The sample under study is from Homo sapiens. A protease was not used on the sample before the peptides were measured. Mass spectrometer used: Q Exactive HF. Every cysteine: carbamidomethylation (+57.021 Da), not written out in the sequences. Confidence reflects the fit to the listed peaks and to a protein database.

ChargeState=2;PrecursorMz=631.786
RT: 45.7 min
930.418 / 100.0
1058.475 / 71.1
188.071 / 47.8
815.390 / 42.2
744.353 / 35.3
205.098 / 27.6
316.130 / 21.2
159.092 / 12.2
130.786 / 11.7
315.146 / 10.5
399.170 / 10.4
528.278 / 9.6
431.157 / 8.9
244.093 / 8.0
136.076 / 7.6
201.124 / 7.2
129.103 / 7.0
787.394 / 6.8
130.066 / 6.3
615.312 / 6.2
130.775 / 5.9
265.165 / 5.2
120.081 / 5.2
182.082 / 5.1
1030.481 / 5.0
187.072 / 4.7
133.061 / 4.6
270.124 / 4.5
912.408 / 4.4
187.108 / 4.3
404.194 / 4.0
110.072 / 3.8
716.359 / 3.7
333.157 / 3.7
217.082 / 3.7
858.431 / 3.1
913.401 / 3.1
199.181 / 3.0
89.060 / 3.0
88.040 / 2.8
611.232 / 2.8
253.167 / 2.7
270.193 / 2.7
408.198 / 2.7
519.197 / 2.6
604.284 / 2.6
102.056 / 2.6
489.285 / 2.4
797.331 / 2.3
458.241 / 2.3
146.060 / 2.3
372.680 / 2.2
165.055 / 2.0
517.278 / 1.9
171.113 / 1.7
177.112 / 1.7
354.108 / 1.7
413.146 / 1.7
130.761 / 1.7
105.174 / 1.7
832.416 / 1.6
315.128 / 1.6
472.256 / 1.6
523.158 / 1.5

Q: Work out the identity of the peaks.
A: 88.040 (immonium D), 102.056 (immonium E), 159.092 (immonium W), 187.072 (int AD), 205.098 (y1), 217.082 (int ES), 244.093 (int DQ), 253.167 (b2-NH3), 270.193 (b2), 315.128 (int ADQ), 315.146 (y2-H2O), 316.130 (y2-NH3), 333.157 (y2), 372.680 (b6(2+)), 408.198 (b7(2+)), 431.157 (y3-NH3), 528.278 (b4), 615.312 (b5), 716.359 (a6), 744.353 (b6), 787.394 (a7), 815.390 (b7), 912.408 (b8-H2O), 930.418 (b8), 1030.481 (a9), 1058.475 (b9)

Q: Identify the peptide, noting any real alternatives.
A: {"LREESEADQW": "99%"}

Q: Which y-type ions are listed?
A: y1 and y2.